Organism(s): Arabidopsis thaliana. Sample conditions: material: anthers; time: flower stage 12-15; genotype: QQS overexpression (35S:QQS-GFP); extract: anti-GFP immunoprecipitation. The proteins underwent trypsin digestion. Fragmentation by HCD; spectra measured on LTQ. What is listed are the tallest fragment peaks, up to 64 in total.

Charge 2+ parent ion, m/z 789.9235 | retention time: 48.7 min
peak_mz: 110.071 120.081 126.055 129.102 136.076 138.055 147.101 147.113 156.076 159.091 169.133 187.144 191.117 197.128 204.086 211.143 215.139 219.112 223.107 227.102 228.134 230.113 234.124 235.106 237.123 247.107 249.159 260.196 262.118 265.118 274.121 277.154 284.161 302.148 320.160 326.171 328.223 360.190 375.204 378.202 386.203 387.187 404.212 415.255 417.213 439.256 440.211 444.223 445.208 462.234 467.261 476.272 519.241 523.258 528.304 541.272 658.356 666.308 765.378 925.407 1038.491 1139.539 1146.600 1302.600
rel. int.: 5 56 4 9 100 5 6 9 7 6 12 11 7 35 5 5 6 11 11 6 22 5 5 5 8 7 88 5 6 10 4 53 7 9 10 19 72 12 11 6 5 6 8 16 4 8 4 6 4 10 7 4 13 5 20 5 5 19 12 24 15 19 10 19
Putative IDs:
- FATLSQDNLLTDIK | 90%
Modifications: none
Theoretical neutral mass: 1577.8301 Da
Mass error: +1.5 ppm
Bond coverage: 6 of 13
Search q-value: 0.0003
Interpreted peaks: 120.081 is imm(F), 219.112 is b2, 1146.600 is y10, 320.160 is b3, 129.102 is y1-H2O, 147.113 is y1, 302.148 is b3-H2O, 191.117 is a2, 260.196 is y2, 476.272 is y4